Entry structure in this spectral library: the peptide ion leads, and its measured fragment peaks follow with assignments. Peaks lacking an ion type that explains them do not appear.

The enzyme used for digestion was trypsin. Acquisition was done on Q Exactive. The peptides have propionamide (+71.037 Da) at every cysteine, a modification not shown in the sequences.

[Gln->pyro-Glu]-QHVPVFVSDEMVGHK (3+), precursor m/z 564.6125
(102.055 9) [immonium E]
(110.072 37) [immonium H]
(120.081 90) [immonium F]
(129.103 13) [y1-H2O]
(130.086 7) [y1-NH3]
(147.113 13) [y1]
(169.134 38) [VP-CO internal]
(195.088 16) [GH internal]
(197.129 32) [VP internal]
(203.066 8) [SD internal]
(217.082 7) [DE-CO internal]
(219.149 10) [VF-CO internal]
(221.104 25) [a2]
(245.077 9) [DE internal]
(247.144 7) [VF internal]
(249.098 100) [b2]
(266.160 8) [y2-H2O]
(320.171 11) [a3]
(332.108 7) [SDE internal]
(341.193 26) [y3]
(344.198 25) [PVF internal]
(348.167 65) [b3]
(440.262 19) [y4]
(443.267 6) [VPVF internal]
(445.219 12) [b4]
(516.295 18) [a5]
(544.288 60) [b5]
(571.300 16) [y5]
(663.359 8) [a6]
(691.356 23) [b6]
(700.342 12) [y6]
(815.377 17) [y7]
(884.398 7) [y8-H2O]
(902.396 40) [y8]
(1001.466 12) [y9]
(1148.549 10) [y10]
Est. probability: 0.99

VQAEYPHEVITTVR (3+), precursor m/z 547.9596
(101.072 34) [immonium Q]
(102.055 22) [immonium E]
(110.072 34) [immonium H]
(136.076 98) [immonium Y]
(173.093 12) [AE-CO internal]
(175.119 77) [y1]
(200.104 10) [QA internal]
(201.087 27) [AE internal]
(207.124 13) [PH-CO internal]
(211.108 27) [b2-NH3]
(228.135 47) [b2]
(235.120 52) [PH internal]
(267.109 14) [HE internal]
(329.146 11) [QAE internal]
(364.160 15) [PHE internal]
(476.284 30) [y4]
(477.773 87) [y8++]
(517.291 12) [y9-H2O++]
(526.299 100) [y9++]
(589.366 36) [y5]
(607.830 14) [y10++]
(663.342 9) [y11-H2O++]
(688.436 62) [y6]
(707.873 26) [y12++]
(763.390 36) [y13-NH3++]
(817.479 87) [y7]
(954.536 38) [y8]
(1051.591 83) [y9]
(1214.651 10) [y10]
Est. probability: 0.99

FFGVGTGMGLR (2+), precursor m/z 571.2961
(120.081 100) [immonium F]
(158.093 2) [y1-NH3]
(171.113 2) [GL internal]
(175.119 8) [y1]
(205.097 4) [FG internal]
(267.149 46) [y5++]
(295.144 18) [b2]
(328.199 2) [y3-NH3]
(345.225 2) [y3]
(352.165 19) [b3]
(533.288 6) [y5]
(634.337 6) [y6]
(673.344 2) [y7-H2O]
(674.333 4) [y7-NH3]
(691.356 46) [y7]
(790.423 8) [y8]
(829.438 2) [y9-H2O]
(830.425 3) [y9-NH3]
(847.446 62) [y9]
(994.514 7) [y10]
Est. probability: 0.99

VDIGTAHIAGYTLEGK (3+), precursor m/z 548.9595
(102.056 31) [immonium E]
(110.072 100) [immonium H]
(129.102 97) [y1-H2O]
(130.087 42) [y1-NH3]
(136.076 58) [immonium Y]
(147.113 63) [y1]
(187.108 68) [a2]
(204.135 87) [y2]
(215.103 62) [b2]
(315.167 38) [y3-H2O]
(333.177 35) [y3]
(367.172 27) [GTAH internal]
(544.793 30) [y10++]
(659.347 35) [y13++]
(767.393 27) [y7]
(773.401 22) [y15++]
(838.430 67) [y8]
(951.516 37) [y9]
(1088.566 23) [y10]
Est. probability: 0.99

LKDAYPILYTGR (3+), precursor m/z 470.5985
(112.088 3) [immonium R-NH3]
(136.076 78) [immonium Y]
(158.093 12) [y1-NH3]
(159.077 4) [TG internal]
(175.119 20) [y1]
(183.149 14) [PI-CO internal]
(211.145 8) [PI internal]
(215.115 7) [y2-NH3]
(232.141 7) [y2]
(237.125 4) [YT-CO internal]
(242.187 3) [b2]
(249.159 16) [LY-CO internal]
(265.119 4) [YT internal]
(277.155 5) [LY internal]
(296.163 3) [b5++]
(316.161 11) [y3-NH3]
(324.228 3) [PIL internal]
(333.189 32) [y3]
(344.688 9) [b6++]
(350.136 8) [DAY internal]
(357.214 5) [b3]
(478.234 11) [KDAY internal]
(479.229 6) [y4-NH3]
(496.252 82) [y4]
(563.324 5) [a5]
(591.315 30) [b5]
(609.336 100) [y5]
(688.368 13) [b6]
(722.421 12) [y6]
(773.462 5) [a7]
(801.450 12) [b7]
(819.477 6) [y7]
Est. probability: 0.98

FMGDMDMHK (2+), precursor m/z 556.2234
(104.053 8) [immonium M]
(110.072 16) [immonium H]
(120.081 100) [immonium F]
(129.103 9) [y1-H2O]
(130.087 3) [y1-NH3]
(147.113 6) [y1]
(247.075 2) [DM internal]
(251.122 40) [a2]
(266.162 8) [y2-H2O]
(269.106 6) [MH internal]
(279.116 4) [b2]
(284.172 16) [y2]
(304.097 2) [MGD internal]
(415.214 9) [y3]
(419.123 4) [GDMD internal]
(482.689 2) [y8++]
(515.173 2) [MDMH internal]
(530.240 4) [y4]
(661.281 8) [y5]
(776.308 3) [y6]
(815.316 4) [y7-H2O]
(833.329 35) [y7]
(964.372 9) [y8]
Est. probability: 0.99